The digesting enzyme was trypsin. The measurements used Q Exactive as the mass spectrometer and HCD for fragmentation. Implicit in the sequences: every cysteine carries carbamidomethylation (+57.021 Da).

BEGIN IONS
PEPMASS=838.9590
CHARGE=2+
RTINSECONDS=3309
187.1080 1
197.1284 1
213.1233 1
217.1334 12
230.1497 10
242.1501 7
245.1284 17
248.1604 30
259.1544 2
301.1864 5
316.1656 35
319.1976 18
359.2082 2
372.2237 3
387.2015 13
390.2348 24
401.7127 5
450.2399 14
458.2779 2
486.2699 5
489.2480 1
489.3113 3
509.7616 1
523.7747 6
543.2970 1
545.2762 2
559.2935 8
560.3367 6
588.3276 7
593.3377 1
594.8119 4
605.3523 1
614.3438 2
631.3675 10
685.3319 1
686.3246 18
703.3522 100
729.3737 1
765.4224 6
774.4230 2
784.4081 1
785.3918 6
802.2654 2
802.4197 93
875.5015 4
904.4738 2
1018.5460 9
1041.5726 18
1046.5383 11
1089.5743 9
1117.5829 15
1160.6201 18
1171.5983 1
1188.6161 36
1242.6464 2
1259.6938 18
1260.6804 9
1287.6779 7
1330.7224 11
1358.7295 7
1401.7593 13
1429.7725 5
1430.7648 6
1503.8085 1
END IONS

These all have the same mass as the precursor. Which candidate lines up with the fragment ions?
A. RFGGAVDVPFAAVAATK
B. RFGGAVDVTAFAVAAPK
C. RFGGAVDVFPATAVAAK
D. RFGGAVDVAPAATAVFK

(A)

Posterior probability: 0.99
Identified fragments:
| m/z | ion |
|---|---|
| 248.16 | y2 |
| 319.20 | y3 |
| 390.23 | y4 |
| 489.31 | y5 |
| 560.34 | y6 |
| 631.37 | y7 |
| 875.50 | y9 |
| 1089.57 | y11 |
| 1259.69 | y13 |
| 489.25 | b5 |
| 588.33 | b6 |
| 703.35 | b7 |
| 802.42 | b8 |
| 401.71 | b8²⁺ |
| 450.24 | b9²⁺ |
| 1046.54 | b10 |
| 523.77 | b10²⁺ |
| 1117.58 | b11 |
| 559.29 | b11²⁺ |
| 1188.62 | b12 |
| 594.81 | b12²⁺ |
| 1287.68 | b13 |
| 1358.73 | b14 |
| 1429.77 | b15 |
| 230.15 | y2-H2O |
| 301.19 | y3-H2O |
| 372.22 | y4-H2O |
| 614.34 | y7-NH3 |
| 1503.81 | y16-NH3 |
| 685.33 | b7-H2O |
| 686.32 | b7-NH3 |
| 784.41 | b8-H2O |
| 785.39 | b8-NH3 |
| 1171.60 | b12-NH3 |
| 774.42 | a8 |
| 1018.55 | a10 |
| 1160.62 | a12 |
| 1330.72 | a14 |
| 1401.76 | a15 |
| 197.13 | internal VP |
| 217.13 | internal PF-CO |
| 242.15 | internal AAV |
| 245.13 | internal PF |
| 316.17 | internal PFA |
| 387.20 | internal PFAA |
| 486.27 | internal PFAAV |
| 1430.76 | b15+i |